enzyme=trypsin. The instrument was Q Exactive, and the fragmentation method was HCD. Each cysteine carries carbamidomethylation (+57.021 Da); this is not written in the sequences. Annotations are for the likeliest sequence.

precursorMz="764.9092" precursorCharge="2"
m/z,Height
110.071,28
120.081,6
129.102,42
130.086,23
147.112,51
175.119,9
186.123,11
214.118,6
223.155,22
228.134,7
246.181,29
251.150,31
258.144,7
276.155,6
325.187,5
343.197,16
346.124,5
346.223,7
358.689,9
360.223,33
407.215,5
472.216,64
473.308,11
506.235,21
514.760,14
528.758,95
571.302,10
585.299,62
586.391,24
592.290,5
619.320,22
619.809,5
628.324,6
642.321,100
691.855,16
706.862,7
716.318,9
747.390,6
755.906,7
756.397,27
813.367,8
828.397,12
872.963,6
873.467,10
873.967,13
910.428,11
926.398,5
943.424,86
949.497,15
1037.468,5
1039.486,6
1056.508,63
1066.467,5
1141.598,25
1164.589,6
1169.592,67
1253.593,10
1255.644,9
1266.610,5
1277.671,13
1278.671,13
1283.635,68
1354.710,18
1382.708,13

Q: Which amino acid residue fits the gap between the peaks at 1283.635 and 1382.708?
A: For a gap of 99.073, the match is valine (V), with residue mass 99.068.

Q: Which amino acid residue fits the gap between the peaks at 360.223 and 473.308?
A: The two peaks differ by 113.085; this matches leucine or isoleucine (L/I), residue mass 113.084.

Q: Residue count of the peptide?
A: Number of residues: 12.

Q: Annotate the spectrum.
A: y1 +K 147.112, y2 +V 246.181, y3 +N 360.223, y4 +L 473.308, y5 +L 586.391, y10 1278.671, b2 +HL 251.150, b6 828.397, b7 +D 943.424, b7^2 472.216, b8 +L 1056.508, b8^2 528.758, b9 +L 1169.592, b9^2 585.299, b10 +N 1283.635, b10^2 642.321, b11 +V 1382.708, b11^2 691.855, y1-18 129.102, y1-17 130.086, y3-17 343.197, b7-17 926.398, b8-17 1039.486, b10-17 1266.610, a2 223.155, a9 1141.598, a10 1255.644, a11 1354.710, precursor-18^2 755.906, precursor-17^2 756.397, internal NV-28 186.123, internal NV 214.118, internal LN 228.134, imm(H) 110.071

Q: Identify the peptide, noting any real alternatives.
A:
* HLREYQ(+0.98)DLLNVK: 95%

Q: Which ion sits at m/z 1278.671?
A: The ion y10 accounts for m/z 1278.671: the last 10 residues (REYQDLLNVK), charge 1+.

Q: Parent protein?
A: Alpha-internexin (INA, Q16352), residues 375 to 386; number of other genes with the same peptide: 3.

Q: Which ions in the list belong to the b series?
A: b2, b6, b7, b8, b9, b10 and b11.

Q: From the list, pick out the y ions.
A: y1, y2, y3, y4, y5 and y10.